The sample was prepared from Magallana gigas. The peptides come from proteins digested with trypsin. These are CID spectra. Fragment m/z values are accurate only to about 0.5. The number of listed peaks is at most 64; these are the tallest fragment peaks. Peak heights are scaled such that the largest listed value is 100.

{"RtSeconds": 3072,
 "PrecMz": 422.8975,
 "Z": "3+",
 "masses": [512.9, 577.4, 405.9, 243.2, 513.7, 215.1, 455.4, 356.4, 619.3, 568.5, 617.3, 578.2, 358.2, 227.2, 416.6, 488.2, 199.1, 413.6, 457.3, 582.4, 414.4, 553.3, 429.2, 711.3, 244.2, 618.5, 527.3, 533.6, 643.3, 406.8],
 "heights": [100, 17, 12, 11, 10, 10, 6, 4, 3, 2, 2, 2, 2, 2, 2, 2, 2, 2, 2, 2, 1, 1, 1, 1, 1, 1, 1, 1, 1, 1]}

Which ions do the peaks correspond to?
a2+ = 215.1, b2+ = 243.2, y7++ = 356.4, b3+ = 358.2, y8++ = 405.9, y9++ = 455.4, y10++ = 512.9, y11-H2O++ = 568.5, y11++ = 577.4

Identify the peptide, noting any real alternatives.
LEDVVSAGHLAR
Conf.: 0.99
Close rivals: -

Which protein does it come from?
Neuron navigator 2 (CGI_10023552, K1QVV9), residues 2032 to 2043 (shared; other genes: 4).

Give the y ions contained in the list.
y7, y8, y9, y10 and y11.

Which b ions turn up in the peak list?
b2 and b3.

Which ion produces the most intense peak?
That peak, m/z 512.9, is y10++: the last 10 residues (DVVSAGHLAR), charge 2+.